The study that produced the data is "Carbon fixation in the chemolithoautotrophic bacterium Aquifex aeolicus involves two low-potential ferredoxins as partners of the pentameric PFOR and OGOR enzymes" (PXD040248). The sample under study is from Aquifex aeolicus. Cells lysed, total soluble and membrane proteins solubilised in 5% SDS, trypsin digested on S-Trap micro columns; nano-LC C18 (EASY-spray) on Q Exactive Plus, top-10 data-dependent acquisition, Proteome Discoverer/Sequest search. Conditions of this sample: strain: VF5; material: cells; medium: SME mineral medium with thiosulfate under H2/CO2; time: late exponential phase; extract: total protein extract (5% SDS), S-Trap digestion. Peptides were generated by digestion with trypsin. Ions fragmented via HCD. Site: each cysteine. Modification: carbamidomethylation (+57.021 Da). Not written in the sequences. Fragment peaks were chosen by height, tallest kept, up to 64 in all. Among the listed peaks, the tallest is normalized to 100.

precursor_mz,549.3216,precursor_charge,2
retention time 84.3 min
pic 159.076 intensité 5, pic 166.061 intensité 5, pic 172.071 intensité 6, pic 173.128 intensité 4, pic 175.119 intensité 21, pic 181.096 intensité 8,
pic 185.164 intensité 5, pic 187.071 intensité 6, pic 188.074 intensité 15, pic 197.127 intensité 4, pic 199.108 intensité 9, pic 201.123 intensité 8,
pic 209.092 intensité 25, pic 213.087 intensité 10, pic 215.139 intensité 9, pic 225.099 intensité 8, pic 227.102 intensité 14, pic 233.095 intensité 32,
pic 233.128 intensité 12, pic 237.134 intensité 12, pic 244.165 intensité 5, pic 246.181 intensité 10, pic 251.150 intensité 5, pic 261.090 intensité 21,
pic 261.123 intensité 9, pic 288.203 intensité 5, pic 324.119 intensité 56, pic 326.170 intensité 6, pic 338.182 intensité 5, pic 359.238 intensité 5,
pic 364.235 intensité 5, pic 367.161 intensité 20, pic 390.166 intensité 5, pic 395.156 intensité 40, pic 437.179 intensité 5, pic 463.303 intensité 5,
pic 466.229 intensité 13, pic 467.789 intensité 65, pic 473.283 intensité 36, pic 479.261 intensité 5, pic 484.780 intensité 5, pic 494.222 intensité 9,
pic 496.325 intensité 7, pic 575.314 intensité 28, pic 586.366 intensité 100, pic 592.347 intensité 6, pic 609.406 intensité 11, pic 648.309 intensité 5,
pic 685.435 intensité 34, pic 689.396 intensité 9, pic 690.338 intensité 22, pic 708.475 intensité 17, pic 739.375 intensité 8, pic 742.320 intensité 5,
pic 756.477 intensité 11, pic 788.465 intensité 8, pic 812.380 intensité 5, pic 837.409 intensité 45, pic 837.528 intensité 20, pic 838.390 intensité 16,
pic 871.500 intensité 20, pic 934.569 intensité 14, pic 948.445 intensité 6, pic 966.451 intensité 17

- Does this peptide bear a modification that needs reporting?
  No reportable modification.

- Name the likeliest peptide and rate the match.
  YPEVLHIVK
Certainty: 99%

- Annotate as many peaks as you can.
  m/z 233.13: a2
m/z 246.18: y2
m/z 261.12: b2
m/z 390.17: b3
m/z 467.79: y8++
m/z 496.33: y4
m/z 609.41: y5
m/z 708.48: y6
m/z 739.38: b6
m/z 934.57: y8

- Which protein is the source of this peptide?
  Protease I (pfpI, O66869), residues 80 to 88.

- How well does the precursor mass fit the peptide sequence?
  m/z (calc) = 549.3213; error = +0.5 ppm.